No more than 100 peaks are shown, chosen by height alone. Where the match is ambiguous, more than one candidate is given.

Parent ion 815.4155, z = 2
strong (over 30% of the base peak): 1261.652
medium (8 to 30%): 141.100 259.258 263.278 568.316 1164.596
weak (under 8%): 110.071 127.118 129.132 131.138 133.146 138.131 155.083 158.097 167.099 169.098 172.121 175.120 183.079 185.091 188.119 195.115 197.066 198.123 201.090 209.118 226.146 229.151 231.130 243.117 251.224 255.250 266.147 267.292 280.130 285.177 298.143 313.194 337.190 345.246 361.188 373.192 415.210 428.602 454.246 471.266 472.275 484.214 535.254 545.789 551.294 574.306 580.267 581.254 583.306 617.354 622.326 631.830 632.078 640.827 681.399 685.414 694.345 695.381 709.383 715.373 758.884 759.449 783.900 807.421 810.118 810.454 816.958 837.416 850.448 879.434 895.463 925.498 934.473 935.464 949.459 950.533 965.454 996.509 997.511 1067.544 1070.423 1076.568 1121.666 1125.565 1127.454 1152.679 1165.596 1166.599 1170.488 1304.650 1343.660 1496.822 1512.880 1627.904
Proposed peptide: (+42.01)-ASPAPPAADELPGPAAR
Conf.: secure, 99%
Modifications: acetylation on the N-terminus
Chemical formula: C71H112N20O24
Calculated mass: 1628.8158 Da
Share of listed intensity explained: 58%
Bond coverage: 12 of 16
From protein: G-protein-signaling modulator 1 (Gpsm1, A0A8C2LX11)
Residues: 2-18
Stretches of unproven order: A8-D9, G13-A16
Fragment ions: 129.132 reporter ion; 131.138 reporter ion; 133.146 reporter ion; 141.100 int(PA-CO); 169.098 int(PA); 175.120 y1; 183.079 b2-H2O; 185.091 int(SP); 201.090 b2; 266.147 int(PAP); 280.130 b3-H2O; 298.143 b3; 454.246 y5-NH3; 471.266 y5; 551.294 y6-NH3; 568.316 y6; 581.254 int(PPAADE); 622.326 y13-H2O^2; 681.399 y7; 715.373 y15^2; 758.884 y16^2; 810.454 y8; 996.509 y10; 997.511 y10+i; 1067.544 y11; 1164.596 y12; 1165.596 y12+i; 1166.599 y12+2i; 1261.652 y13

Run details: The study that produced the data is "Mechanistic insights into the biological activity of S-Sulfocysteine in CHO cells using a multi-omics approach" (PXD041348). Origin (species): Cricetulus griseus. Conditions of this sample: run type: fraction series; strain: CHO-K1 GS; material: cells; extract: tryptic peptides, high pH reversed-phase fraction; fraction: fraction 1. Protease for the digest: trypsin. Acquisition was done on timsTOF Pro.